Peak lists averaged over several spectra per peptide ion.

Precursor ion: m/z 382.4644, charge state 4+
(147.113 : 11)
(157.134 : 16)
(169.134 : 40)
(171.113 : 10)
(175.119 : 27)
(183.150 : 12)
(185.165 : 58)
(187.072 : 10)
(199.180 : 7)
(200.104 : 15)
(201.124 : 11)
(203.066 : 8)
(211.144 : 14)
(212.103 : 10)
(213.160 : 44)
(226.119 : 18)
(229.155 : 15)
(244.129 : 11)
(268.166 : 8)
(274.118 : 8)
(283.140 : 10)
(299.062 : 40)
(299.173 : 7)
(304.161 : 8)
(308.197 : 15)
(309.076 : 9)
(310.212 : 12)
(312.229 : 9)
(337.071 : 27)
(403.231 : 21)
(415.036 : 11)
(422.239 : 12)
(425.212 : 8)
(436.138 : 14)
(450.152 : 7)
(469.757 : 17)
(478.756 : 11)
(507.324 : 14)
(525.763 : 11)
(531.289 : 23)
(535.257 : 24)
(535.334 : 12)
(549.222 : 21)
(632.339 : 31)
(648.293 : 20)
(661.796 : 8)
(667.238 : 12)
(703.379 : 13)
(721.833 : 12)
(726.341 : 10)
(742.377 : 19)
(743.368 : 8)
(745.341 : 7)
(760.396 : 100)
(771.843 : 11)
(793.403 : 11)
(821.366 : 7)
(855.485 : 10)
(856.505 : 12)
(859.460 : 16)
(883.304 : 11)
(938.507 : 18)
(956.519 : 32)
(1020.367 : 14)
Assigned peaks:
y1	175.119
y2	304.161
y3	403.231
y4	531.289
y5	632.339
y6	703.379
y7	760.396
y8	859.460
y9	956.519
b2	213.160
b3	312.229
y7-H2O	742.377
y7-NH3	743.368
y9-H2O	938.507
y9-H2O 2+	469.757
a2	185.165
Best hit: VLVC(cam)VPVGATQVER
Certainty: 99%
Modified residues: carbamidomethylation on C4 | Molecular formula: C66H115N19O20S | Calculated mass: 1525.8286 Da | Bond coverage: 11 of 13

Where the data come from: The sample was prepared from Escherichia coli. Fragmentation was carried out by HCD.